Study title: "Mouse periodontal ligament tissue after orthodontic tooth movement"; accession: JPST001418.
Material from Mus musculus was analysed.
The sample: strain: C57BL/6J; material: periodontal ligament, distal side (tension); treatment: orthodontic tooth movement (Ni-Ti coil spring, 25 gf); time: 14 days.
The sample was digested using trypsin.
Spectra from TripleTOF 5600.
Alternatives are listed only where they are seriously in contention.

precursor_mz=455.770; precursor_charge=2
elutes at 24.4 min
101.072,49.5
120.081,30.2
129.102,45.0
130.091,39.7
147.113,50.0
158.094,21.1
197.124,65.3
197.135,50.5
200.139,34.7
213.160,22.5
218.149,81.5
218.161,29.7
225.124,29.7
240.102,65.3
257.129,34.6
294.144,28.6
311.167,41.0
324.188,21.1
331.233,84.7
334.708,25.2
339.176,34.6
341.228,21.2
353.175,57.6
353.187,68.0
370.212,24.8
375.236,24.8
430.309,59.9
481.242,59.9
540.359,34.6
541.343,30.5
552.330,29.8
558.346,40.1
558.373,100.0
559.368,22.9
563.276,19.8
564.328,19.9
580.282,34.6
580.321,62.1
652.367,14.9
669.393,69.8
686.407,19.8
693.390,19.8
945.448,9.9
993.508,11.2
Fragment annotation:
331.233	y3
218.149	y2
669.393	y6-NH3
353.187	b3
430.309	y4
481.242	b4
147.113	y1
101.072	imm(Q)
129.102	y1-H2O
200.139	y2-H2O
541.343	y5-NH3
225.124	b2
563.276	b5-NH3
686.407	y6
693.390	b6
Assignment: (pyro)-QLQQVIAK (99%)
Modifications: cyclisation to pyroglutamate on the N-terminus; Formula: C41H71N11O12; Explained intensity: 42%; Bond coverage: 6 of 7; Precursor neutral mass: 909.525 Da; Order taken from the database: Q1-L2